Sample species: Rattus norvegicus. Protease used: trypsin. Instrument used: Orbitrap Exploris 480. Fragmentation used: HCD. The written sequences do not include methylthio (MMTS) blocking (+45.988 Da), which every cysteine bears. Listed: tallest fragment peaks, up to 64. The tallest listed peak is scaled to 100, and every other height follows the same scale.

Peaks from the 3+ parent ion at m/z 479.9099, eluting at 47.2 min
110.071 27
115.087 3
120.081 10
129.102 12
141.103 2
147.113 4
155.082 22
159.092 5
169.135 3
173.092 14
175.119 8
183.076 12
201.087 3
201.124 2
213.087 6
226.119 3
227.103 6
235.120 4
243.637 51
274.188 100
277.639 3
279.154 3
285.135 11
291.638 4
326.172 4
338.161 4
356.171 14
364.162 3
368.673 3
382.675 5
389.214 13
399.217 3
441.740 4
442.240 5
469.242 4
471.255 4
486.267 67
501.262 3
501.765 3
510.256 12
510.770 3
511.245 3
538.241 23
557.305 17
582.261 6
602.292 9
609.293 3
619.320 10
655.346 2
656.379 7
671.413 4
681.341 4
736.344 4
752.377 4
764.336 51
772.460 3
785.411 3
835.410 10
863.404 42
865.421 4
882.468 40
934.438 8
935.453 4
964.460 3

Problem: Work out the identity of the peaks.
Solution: 274.188 = y2, 486.267 = y4, 243.637 = y4^2, 764.336 = b7-H2O, 863.404 = b8-H2O, 882.468 = y8, 110.071 = H immonium, 538.241 = b5-H2O, 557.305 = y5, 356.171 = internal AFH, 173.092 = a2, 389.214 = y3, 183.076 = b2-H2O, 285.135 = internal FH, 120.081 = F immonium, 619.320 = y11^2, 175.119 = y1, 934.438 = b9-H2O, 656.379 = y6, 213.087 = internal PD, 227.103 = internal PE, 382.675 = b7-H2O^2, 442.240 = y8^2 M+1, 441.740 = y8^2, 469.242 = y4-NH3, 235.120 = internal HP, 326.172 = internal PEV, 201.087 = b2, 501.765 = y9-H2O^2 M+1, 279.154 = y5^2, 364.162 = internal HPE, 785.411 = y7, 501.262 = y9-H2O^2

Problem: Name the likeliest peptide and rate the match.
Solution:
- EAAFHPEVAPDVR | near certain